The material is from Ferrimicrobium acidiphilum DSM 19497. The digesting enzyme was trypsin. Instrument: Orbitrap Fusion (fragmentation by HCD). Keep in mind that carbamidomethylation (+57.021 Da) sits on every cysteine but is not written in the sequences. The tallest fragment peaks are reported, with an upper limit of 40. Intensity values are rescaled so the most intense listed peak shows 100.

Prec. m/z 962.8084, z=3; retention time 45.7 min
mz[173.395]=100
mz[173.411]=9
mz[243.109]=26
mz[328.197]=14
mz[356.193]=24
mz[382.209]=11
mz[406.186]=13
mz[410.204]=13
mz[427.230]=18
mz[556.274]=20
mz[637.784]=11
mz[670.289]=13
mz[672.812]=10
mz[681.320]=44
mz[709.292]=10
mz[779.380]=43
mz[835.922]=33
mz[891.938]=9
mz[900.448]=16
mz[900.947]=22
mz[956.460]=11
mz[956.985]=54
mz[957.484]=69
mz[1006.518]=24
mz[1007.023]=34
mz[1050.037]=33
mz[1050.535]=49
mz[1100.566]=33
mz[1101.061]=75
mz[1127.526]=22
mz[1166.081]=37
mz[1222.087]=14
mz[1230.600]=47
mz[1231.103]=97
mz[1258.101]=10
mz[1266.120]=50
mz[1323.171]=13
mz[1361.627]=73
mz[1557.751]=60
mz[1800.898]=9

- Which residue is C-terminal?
  R, arginine.

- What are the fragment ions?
  y3 406.186, y6 709.292, y10 1127.526, y12 1361.627, y12^2+ 681.320, y14 1557.751, y14^2+ 779.380, y15^2+ 835.922, y16^2+ 900.448, y17^2+ 956.985, y18^2+ 1006.518, y19^2+ 1050.037, y20^2+ 1100.566, y21^2+ 1166.081, y22^2+ 1230.600, y23^2+ 1266.120, b3 243.109, b4 356.193, b5 427.230, b6 556.274, y12-NH3^2+ 672.812, y16-NH3^2+ 891.938, y22-NH3^2+ 1222.087, b5-NH3 410.204, b7-NH3 670.289, b10-H2O 956.460, a4 328.197, y16^2+ M+1 900.947, y17^2+ M+1 957.484, y18^2+ M+1 1007.023, y19^2+ M+1 1050.535, y20^2+ M+1 1101.061, y22^2+ M+1 1231.103

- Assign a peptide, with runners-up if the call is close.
  GANLAEMTSVLELPVPHGFTISTDACR (firm)

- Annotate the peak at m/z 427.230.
  The ion at m/z 427.230 is b5, corresponding to the first 5 residues (GANLA), charge 1+.